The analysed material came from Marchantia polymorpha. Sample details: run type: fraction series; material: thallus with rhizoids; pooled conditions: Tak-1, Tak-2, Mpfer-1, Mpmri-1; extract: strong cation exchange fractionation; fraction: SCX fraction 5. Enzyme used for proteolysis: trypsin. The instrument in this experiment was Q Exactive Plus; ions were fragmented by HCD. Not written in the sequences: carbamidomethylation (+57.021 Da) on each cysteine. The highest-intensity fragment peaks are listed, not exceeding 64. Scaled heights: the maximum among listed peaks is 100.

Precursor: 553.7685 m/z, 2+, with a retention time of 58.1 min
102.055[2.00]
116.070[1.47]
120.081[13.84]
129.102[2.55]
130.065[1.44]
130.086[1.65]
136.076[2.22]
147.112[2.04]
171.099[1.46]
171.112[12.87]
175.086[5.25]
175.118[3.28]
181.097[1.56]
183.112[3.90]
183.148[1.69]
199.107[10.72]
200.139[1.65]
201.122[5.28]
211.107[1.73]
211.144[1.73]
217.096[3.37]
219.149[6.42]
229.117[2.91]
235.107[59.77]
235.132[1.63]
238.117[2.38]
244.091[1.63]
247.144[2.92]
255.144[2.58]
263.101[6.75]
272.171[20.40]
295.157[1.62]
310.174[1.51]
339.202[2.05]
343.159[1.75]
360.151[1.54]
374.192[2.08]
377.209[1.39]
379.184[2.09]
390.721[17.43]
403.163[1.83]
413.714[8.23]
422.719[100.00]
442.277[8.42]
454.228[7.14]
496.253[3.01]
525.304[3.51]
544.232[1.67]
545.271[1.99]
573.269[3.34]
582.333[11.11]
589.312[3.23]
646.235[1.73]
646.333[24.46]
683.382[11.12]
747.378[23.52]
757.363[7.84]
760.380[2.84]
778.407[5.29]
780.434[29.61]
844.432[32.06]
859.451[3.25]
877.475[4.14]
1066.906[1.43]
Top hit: DFPTGM[+15.9949]GIPR
Conf.: 99%
Modified residues: oxidation on M6
Formula: C48H75N13O15S
Precursor error: -0.2 ppm
Share of listed intensity explained: 80%
Bond coverage: 8 of 9
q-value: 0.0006
Order taken from the database: G7-I8
Ion assignments:
imm. F 120.081
internal-GI 171.112
y(1) 175.118
internal-PT-H2O 181.097
internal-IP-CO 183.148
internal-PT 199.107
internal-IP 211.144
a(2) 235.107
y(2)-NH3 255.144
b(2) 263.101
y(2) 272.171
y(5)²⁺ 295.157
b(3) 360.151
y(7)²⁺ 374.192
y(8)-CH4SO²⁺ 390.721
internal-PTGM[+15.9949] 403.163
y(8)-H2O²⁺ 413.714
y(8)²⁺ 422.719
y(4) 442.277
y(9)²⁺ 496.253
internal-PTGM[+15.9949]GI 573.269
y(6)-CH4SO 582.333
y(5) 589.312
y(6) 646.333
y(7)-CH4SO 683.382
y(7) 747.378
y(8)-CH4SO 780.434
y(8) 844.432